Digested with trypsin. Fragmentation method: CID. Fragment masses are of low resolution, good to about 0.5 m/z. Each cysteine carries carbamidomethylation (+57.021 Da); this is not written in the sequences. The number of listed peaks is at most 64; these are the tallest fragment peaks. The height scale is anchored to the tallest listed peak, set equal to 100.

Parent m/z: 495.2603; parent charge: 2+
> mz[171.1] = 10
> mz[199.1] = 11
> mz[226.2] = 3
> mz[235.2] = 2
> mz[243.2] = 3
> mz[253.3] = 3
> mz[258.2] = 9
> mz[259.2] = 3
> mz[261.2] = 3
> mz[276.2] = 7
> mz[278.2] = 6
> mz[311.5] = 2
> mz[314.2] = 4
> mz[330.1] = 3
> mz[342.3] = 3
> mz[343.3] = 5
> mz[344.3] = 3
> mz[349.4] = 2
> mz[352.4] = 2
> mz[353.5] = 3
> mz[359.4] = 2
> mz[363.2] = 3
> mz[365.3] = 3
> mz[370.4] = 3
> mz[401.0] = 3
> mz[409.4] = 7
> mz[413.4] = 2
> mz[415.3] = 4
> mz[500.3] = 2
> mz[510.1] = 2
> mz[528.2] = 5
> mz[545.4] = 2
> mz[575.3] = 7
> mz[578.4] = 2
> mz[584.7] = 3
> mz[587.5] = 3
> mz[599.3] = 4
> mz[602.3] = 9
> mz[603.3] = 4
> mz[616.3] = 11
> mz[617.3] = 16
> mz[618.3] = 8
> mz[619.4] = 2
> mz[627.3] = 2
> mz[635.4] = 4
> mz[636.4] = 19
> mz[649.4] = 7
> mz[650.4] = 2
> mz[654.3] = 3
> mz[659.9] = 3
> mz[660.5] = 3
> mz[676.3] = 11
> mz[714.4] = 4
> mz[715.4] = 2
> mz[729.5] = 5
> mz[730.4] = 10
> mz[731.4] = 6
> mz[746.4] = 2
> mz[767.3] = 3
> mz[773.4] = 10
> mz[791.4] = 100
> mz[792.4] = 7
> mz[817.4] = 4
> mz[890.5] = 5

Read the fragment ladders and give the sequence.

In neutral form, the 2+ precursor at m/z 495.2603 has a mass of 988.506 Da.

The y series is read from the C-terminus and starts from water plus a proton (19.018):
y2 276.2: +257.2 = possibly A + W, or C(+57.02) + P, or E + K/Q, or R + T (order not shown)
y 575.3: +299.1 = possibly L/I + W (order not shown)
y 676.3: +101.0 = T
y 791.4: +115.1 = D
y 890.5: +99.1 = V
From the last y ion up to MH+: 99.0 = V

Reading from the N-terminal end, the b series starts at a proton (1.007):
b2 199.1: +198.1 = possibly P + T, or V + V (order not shown)
b3 314.2: +115.1 = D
b4 415.3: +101.1 = T
b5 528.2: +112.9 = L/I
b6 599.3: +71.1 = A
b7 714.4: +115.1 = D
From the last b ion to the whole peptide (MH+ - H2O): 257.1 = possibly A + W, or C(+57.02) + P, or E + K/Q, or R + T (order not shown)

These steps get as far as VVDTLAD[257.2 Da], leaving the gaps open. L stands for leucine or isoleucine, which have the same mass.

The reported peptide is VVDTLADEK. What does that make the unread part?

The gap of 257.2 is EK, calculated 257.138.
Peptide mass: 988.508 Da (calculated).

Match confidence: very strong, 99%
Labelled peaks: 276.2 (y2), 575.3 (y5), 676.3 (y6), 791.4 (y7), 890.5 (y8), 199.1 (b2), 314.2 (b3), 415.3 (b4), 528.2 (b5), 599.3 (b6), 714.4 (b7), 258.2 (y2-H2O), 773.4 (y7-H2O), 171.1 (a2), 500.3 (a5), 715.4 (b7 iso1), 792.4 (y7 iso1)